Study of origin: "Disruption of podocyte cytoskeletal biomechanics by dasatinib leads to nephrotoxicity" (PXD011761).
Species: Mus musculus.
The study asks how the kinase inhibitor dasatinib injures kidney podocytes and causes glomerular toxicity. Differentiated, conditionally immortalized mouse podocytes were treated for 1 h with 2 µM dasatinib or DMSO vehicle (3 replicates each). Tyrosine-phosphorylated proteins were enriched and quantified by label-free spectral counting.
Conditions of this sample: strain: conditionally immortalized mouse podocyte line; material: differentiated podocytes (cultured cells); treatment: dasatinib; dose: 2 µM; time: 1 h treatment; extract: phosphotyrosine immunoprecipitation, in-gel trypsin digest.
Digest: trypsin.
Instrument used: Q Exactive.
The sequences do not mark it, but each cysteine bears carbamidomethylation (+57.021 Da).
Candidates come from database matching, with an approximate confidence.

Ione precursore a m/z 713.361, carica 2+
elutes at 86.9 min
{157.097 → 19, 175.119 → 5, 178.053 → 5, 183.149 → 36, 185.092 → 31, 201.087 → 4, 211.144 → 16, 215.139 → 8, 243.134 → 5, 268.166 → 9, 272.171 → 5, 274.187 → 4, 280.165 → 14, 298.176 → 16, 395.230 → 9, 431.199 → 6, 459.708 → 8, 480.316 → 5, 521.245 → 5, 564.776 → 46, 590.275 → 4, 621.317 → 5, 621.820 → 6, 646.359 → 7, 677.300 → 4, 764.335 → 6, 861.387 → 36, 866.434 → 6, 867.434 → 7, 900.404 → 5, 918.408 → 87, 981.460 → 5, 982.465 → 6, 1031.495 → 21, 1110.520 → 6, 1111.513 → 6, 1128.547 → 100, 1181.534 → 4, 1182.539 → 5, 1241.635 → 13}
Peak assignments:
* 157.097 = a2+
* 175.119 = y1+
* 183.149 = int. PL-CO
* 185.092 = b2+
* 211.144 = int. PL
* 268.166 = int. PIG
* 272.171 = y2+
* 280.165 = b3-H2O+
* 298.176 = b3+
* 395.230 = b4+
* 431.199 = y8++
* 459.708 = y9++
* 564.776 = y11++
* 590.275 = y5+
* 621.317 = y12++
* 621.820 = y12++ iso1
* 677.300 = y6+
* 764.335 = y7+
* 861.387 = y8+
* 900.404 = y9-H2O+
* 918.408 = y9+
* 1031.495 = y10+
* 1111.513 = y11-NH3+
* 1128.547 = y11+
* 1241.635 = y12+
Proposed peptide: SPLPIGPSSCASPR (confident)
Modifications: only the fixed ones
Explained intensity: 86%
Backbone bonds with an ion: 10 of 13
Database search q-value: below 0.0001
Measured neutral mass: 1424.707 Da